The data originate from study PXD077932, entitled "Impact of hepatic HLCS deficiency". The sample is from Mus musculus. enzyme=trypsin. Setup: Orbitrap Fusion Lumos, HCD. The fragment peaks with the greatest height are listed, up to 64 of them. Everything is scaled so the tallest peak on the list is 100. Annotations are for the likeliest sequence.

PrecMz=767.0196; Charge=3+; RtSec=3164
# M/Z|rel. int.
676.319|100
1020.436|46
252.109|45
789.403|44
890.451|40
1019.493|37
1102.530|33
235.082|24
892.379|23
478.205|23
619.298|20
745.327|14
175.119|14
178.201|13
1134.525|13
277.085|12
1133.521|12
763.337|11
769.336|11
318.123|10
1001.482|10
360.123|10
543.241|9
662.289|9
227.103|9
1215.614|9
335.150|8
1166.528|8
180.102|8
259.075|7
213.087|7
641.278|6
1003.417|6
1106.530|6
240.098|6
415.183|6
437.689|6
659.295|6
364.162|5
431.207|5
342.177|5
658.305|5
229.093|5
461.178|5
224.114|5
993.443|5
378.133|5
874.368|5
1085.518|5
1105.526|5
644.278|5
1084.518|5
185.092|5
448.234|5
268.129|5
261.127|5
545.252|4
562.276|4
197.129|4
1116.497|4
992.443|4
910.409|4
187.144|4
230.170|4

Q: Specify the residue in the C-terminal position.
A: Arginine (R).

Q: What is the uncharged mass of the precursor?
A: M = (m/z − 1.00728) × 3 = 2298.037 Da.

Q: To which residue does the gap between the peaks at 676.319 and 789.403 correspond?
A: Measured gap 113.084 versus residue mass 113.084: a match to leucine or isoleucine (L/I).

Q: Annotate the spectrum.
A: 175.119 [y1 +R], 335.150 [y2 +C(cam)], 448.234 [y3 +L], 562.276 [y4 +N], 619.298 [y5 +G], 676.319 [y6 +G], 789.403 [y7 +L], 890.451 [y8 +T], 1019.493 [y9 +E], 1166.528 [y10 +M(ox)], 252.109 [b2 +NH], 478.205 [b4 +PE], 662.289 [b6 +PS], 763.337 [b7 +T], 892.379 [b8 +E], 1020.436 [b9 +Q], 1133.521 [b10 +I], 318.123 [y2-NH3], 431.207 [y3-NH3], 545.252 [y4-NH3], 659.295 [y6-NH3], 1001.482 [y9-H2O], 1102.530 [y10-CH4SO], 1215.614 [y11-CH4SO], 235.082 [b2-NH3], 461.178 [b4-NH3], 644.278 [b6-H2O], 745.327 [b7-H2O], 874.368 [b8-H2O], 437.689 [b8-H2O²⁺], 1003.417 [b9-NH3], 1116.497 [b10-NH3], 224.114 [a2], 992.443 [a9], 1105.526 [a10], 185.092 [PS internal], 227.103 [PE internal], 229.093 [GGN internal], 259.075 [M(ox)E-H2O internal], 261.127 [IM(ox) internal], 277.085 [M(ox)E internal], 342.177 [LGGN internal], 360.123 [M(ox)ET-H2O internal], 364.162 [HPE internal], 378.133 [M(ox)ET internal], 415.183 [EPST internal], 543.241 [PSTEQ internal], 641.278 [PEPSTE internal], 993.443 [a9 13C], 1106.530 [a10 13C], 1134.525 [b10 13C]

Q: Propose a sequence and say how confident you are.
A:
- NHPEPSTEQIM(ox)ETLGGNLC(cam)R, probability 0.99

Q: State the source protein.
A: Aldehyde oxidase 3 (Aox3, G3X982), residues 134 to 153.

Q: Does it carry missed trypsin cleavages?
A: It has none.